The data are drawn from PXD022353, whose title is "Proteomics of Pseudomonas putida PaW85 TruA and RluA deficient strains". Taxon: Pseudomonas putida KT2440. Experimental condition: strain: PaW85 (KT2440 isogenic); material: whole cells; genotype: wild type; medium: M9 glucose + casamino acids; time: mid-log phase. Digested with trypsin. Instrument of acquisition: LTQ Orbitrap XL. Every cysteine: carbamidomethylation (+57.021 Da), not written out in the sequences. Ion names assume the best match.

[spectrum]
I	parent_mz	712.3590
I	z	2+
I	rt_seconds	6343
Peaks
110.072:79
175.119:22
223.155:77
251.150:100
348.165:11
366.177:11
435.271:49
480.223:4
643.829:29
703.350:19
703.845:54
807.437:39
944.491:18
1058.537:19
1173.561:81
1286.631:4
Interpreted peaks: y1 = 175.119; y3 = 435.271; y7 = 807.437; y8 = 944.491; y9 = 1058.537; y10 = 1173.561; y11++ = 643.829; b2 = 251.150; b3 = 366.177; b4 = 480.223; b3-H2O = 348.165; a2 = 223.155; precursor-H2O++ = 703.350; precursor-NH3++ = 703.845; imm(H) = 110.072
Candidate sequences: {"HLDNHSVADFIR": 0.99}
Elemental formula: C62H94N20O19
Precursor error: +2.1 ppm
Intensity explained: 99%
Backbone bonds with an ion: 7 of 11
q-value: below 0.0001
Protein's organism: Pseudomonas putida
Observed mass: 1422.703 Da
Order taken from the database: S6-D9, F10-I11